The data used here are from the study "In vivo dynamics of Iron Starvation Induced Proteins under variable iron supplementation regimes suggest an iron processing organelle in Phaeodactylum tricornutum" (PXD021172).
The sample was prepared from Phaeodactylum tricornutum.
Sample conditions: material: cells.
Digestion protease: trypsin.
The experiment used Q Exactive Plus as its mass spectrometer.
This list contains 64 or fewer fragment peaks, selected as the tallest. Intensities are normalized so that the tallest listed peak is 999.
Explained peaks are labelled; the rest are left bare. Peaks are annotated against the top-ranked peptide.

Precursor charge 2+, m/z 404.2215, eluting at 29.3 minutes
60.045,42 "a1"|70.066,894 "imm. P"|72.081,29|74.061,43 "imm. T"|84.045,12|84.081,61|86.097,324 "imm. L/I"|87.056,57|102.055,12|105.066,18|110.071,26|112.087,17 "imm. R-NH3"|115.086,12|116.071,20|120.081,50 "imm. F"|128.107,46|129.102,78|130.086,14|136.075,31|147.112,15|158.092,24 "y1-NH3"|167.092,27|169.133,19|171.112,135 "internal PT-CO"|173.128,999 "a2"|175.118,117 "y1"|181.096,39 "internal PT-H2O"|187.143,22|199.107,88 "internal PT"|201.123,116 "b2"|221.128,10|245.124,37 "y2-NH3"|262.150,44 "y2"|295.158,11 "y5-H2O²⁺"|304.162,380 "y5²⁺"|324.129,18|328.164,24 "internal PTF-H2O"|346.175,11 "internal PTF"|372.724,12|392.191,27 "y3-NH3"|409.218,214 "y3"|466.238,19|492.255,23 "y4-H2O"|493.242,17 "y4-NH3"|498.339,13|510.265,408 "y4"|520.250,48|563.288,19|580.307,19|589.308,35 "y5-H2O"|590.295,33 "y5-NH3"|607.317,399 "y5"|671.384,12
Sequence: SIPTFSR, probability 99%
Modified residues: none
Formula: C36H58N10O11
Calculated mass: 806.4287 Da
Precursor error: -0.3 ppm
Intensity explained: 87%
Bonds covered: 5 of 6
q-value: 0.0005
Protein: Agmatinase (PTTT1_LOCUS35027, A0A8J9X984)
Organism: Phaeodactylum tricornutum